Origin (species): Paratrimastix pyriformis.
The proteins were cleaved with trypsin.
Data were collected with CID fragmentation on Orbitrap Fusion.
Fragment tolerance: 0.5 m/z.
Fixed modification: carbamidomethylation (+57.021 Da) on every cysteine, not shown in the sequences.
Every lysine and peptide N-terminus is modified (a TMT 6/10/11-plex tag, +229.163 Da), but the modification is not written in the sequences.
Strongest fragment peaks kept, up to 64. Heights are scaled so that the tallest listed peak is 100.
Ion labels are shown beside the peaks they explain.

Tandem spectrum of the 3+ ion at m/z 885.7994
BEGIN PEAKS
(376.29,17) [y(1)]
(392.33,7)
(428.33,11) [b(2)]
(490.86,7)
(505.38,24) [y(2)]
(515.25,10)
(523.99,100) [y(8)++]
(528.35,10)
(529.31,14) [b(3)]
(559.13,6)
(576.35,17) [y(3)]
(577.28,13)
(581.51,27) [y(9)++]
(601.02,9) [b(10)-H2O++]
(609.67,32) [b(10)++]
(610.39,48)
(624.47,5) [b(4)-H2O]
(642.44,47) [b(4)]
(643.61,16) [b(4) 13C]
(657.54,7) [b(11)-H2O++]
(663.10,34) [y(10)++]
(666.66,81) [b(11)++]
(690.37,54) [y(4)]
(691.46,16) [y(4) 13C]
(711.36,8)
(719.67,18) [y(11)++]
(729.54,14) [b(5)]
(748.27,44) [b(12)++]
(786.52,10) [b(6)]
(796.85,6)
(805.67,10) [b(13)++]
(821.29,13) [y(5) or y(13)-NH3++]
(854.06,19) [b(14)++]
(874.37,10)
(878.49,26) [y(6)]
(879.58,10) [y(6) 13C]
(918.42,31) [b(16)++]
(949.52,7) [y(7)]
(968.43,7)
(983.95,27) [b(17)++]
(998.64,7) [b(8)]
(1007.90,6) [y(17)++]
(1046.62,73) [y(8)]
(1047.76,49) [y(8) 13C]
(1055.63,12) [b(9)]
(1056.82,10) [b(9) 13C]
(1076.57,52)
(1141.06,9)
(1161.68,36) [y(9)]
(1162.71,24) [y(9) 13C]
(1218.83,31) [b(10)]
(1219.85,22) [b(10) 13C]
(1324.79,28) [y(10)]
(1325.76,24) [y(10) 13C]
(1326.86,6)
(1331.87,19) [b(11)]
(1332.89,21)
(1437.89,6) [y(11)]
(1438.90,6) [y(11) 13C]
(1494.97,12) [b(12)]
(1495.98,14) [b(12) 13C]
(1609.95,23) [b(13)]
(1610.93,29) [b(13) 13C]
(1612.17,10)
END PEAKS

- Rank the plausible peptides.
  1. VVTISGPDGYIYDPAGMNAEK | 0.99